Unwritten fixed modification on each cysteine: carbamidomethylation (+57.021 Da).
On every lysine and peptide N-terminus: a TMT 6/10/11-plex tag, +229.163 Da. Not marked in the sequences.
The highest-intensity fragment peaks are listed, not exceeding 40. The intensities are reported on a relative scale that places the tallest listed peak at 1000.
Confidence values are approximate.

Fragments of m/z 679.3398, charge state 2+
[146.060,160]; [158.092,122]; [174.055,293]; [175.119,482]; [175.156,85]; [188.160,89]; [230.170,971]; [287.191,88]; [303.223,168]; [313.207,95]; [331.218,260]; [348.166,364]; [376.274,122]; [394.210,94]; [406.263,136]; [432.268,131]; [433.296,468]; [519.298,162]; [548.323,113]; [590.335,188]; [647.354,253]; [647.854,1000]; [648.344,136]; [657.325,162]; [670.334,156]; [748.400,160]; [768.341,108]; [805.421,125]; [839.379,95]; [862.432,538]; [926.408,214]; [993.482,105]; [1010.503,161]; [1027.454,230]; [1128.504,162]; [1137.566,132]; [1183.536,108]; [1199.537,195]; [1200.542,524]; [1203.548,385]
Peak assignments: y1 +R at 175.119 | y7 at 768.341 | y8 +A at 839.379 | y9 +S at 926.408 | y10 +T at 1027.454 | b1 +T at 331.218 | b2 +T at 432.268 | b3 +S at 519.298 | b4 +A at 590.335 | b5 +G at 647.354 | b6 +T at 748.400 | b7 +G at 805.421 | b8 +G at 862.432 | b9 +M at 993.482 | y1-NH3 at 158.092 | y2-NH3 at 348.166 | a1 at 303.223 | p-H2O^2 at 670.334 | whole tag at 230.170
Possible peptides:
* TTSAGTGGMW(kyn)R (confidence 90%)
Elemental formula: C53[13C]4H93N16[15N]O19S; Cleavages seen: 10 of 10; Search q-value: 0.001; Observed mass: 1356.665 Da

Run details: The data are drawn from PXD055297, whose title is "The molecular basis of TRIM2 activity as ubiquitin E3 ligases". The study covers Homo sapiens and Mus musculus. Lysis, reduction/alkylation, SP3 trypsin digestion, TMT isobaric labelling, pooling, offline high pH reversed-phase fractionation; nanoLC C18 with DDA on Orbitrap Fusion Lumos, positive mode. Recorded for this sample: method: TMT isobaric labelling, high pH reversed-phase fractionation, nanoLC-MS/MS DDA; fraction: fraction 10. Protease: trypsin. Which fragmentation method? HCD.